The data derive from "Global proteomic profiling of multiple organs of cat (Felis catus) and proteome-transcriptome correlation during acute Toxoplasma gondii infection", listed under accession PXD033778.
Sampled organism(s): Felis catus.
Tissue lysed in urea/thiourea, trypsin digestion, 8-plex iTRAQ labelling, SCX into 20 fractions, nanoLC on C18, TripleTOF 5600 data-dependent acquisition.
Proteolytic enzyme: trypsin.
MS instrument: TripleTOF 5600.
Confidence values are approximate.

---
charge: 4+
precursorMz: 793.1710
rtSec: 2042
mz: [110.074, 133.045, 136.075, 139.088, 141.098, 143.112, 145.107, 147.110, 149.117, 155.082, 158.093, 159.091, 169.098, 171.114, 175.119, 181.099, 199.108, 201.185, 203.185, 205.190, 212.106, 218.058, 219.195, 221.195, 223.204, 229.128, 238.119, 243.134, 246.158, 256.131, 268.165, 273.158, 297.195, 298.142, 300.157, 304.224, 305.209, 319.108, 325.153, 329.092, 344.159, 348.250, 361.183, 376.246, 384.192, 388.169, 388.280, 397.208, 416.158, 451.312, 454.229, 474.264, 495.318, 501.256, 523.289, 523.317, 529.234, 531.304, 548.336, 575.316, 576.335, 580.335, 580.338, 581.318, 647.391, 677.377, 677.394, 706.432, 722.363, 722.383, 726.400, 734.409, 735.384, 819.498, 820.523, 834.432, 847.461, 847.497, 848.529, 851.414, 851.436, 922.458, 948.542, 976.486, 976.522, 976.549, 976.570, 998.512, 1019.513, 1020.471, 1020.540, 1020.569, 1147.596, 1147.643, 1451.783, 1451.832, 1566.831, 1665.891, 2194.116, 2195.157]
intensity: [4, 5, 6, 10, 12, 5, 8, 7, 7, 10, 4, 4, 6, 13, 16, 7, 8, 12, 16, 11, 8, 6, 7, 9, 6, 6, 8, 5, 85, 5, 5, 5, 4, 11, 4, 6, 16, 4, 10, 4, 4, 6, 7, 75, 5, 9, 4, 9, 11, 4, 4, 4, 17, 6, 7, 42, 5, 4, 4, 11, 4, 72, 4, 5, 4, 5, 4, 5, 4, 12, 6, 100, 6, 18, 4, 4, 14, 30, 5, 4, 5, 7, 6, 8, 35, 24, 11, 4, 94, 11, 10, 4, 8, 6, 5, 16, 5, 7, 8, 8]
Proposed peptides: {"[iTRAQ8plex]-AFGPGLEPTGC[Carbamidomethyl]IVDK[iTRAQ8plex]PAEFTIDAR": "confident"}
Mods: an iTRAQ 8-plex tag on the N-terminus, carbamidomethylation on C11 and an iTRAQ 8-plex tag on K15
Calculated monoisotopic mass: 3168.6739 Da
Explained intensity: 62%
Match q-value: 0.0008
Source protein: Calponin-homology (CH) domain-containing protein (FLNC, A0ABI7X0H7)
Measured neutral mass: 3168.655 Da
Fragment ions: internal-GP (155.08), y1-NH3 (158.09), internal-PA (169.10), internal-GL (171.11), y1 (175.12), internal-PT (199.11), internal-GC[Carbamidomethyl] (218.06), y2-NH3 (229.13), internal-PTG-H2O (238.12), internal-LE (243.13), y2 (246.16), internal-PTG (256.13), internal-PGL (268.17), internal-PAE (298.14), internal-GLE (300.16), cleaved tag (305.21), internal-TGC[Carbamidomethyl] (319.11), y3-NH3 (344.16), a1 (348.25), y3 (361.18), b1 (376.25), internal-PGLE (397.21), internal-PTGC[Carbamidomethyl] (416.16), y4 (474.26), a2 (495.32), y9-H2O^2+ (501.26), b2 (523.32), internal-DK[iTRAQ8plex] (548.34), y5 (575.32), b3 (580.34), b4 (677.39), y6 (722.38), y10^2+ (726.40), b5 (734.41), a6 (819.50), b6 (847.50), y7 (851.44), y8 (922.46), a7 (948.54), b7 (976.55), y15^2+ (998.51), y9 (1019.51), y10 (1451.83), y11 (1566.83), y12 (1665.89), y17 (2194.12)